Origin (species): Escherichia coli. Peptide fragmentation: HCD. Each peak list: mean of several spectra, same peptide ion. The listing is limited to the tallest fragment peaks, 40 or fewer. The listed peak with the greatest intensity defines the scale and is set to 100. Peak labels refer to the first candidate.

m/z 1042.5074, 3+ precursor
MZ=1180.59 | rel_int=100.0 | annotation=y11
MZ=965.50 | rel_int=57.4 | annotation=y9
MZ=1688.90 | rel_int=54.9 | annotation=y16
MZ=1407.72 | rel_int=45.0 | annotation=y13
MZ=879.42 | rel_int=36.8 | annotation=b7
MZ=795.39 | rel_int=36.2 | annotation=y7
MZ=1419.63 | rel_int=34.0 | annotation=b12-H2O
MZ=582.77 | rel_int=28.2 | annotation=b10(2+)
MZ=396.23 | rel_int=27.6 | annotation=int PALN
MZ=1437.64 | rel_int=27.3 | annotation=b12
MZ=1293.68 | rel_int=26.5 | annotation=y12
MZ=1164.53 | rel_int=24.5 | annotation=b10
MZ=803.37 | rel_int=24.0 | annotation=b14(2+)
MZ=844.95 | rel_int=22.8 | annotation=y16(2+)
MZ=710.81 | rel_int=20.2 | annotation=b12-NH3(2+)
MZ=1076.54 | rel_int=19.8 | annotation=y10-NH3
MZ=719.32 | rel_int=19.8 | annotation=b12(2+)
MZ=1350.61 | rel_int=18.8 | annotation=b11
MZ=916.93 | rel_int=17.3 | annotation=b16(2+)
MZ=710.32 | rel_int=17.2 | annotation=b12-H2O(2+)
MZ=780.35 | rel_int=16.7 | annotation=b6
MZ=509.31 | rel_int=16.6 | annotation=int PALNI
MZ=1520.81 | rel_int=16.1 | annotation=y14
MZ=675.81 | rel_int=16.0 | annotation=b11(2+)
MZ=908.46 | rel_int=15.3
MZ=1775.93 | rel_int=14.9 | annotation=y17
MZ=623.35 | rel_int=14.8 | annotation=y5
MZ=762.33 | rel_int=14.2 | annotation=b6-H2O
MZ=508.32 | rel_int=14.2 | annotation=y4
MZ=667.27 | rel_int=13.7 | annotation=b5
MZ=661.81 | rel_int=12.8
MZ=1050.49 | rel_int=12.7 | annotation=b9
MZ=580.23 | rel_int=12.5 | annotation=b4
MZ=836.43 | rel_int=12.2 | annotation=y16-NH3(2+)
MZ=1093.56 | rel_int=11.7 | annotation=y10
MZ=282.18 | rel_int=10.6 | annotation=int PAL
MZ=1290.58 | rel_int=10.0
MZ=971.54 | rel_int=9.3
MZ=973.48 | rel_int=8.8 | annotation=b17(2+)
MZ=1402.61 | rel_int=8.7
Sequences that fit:
#1 [+43.0058]-FDHHSIVGNNWSPALNISQGLGDDFTLK: secure
Modifications: carbamylation on the N-terminus; Chemical formula: C139H205N39O44; Calculated monoisotopic mass: 3124.5003 Da; Explained intensity: 94%; Cleavages seen: 17 of 27; Protein match: Ferrienterobactin receptor (fepA, P05825); Location: 454-481